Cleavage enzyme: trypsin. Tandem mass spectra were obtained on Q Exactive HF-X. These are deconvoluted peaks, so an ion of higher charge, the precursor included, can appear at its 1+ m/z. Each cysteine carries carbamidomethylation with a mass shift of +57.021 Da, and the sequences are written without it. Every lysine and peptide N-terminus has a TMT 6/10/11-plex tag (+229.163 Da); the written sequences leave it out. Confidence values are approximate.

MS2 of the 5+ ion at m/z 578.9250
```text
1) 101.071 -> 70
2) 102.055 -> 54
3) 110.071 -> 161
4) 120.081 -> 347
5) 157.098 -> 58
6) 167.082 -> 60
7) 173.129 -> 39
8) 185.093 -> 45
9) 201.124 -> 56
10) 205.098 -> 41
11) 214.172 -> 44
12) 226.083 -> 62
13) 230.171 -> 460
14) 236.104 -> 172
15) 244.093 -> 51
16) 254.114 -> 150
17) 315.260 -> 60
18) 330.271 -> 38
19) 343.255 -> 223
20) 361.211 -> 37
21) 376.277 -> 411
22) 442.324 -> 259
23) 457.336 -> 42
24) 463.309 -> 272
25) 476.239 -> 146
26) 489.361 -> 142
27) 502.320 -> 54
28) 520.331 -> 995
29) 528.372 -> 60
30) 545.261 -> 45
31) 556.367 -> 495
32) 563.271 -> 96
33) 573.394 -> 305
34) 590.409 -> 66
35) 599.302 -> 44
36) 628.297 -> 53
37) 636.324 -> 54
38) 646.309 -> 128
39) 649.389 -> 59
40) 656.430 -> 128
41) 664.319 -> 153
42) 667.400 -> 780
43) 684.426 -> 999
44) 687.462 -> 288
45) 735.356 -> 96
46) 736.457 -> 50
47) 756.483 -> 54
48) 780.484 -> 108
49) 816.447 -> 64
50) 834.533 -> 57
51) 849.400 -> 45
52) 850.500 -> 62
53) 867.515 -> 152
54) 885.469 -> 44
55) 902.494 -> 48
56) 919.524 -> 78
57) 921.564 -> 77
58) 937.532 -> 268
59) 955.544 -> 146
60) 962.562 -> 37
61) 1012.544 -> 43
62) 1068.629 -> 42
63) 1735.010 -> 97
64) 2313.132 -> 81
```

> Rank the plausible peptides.
MDSTANEVEAVKVHSFPTLK
Confidence: 0.99

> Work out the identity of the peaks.
immonium E 102.055; immonium H 110.071; immonium F 120.081; cleaved tag 230.171; b1 361.211; y1 376.277; b2 476.239; y2 489.361; int(AVK) 528.372; b3-H2O 545.261; b3 563.271; y3 590.409; a4 636.324; b4-H2O 646.309; b4 664.319; y4 687.462; b5 735.356; y5 834.533; b6 849.400; y6 921.564

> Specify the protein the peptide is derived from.
Protein disulfide-isomerase (P4HB, P07237), residues 425 to 444.

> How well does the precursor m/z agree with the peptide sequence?
m/z (calc) = 578.9248; error = +0.3 ppm.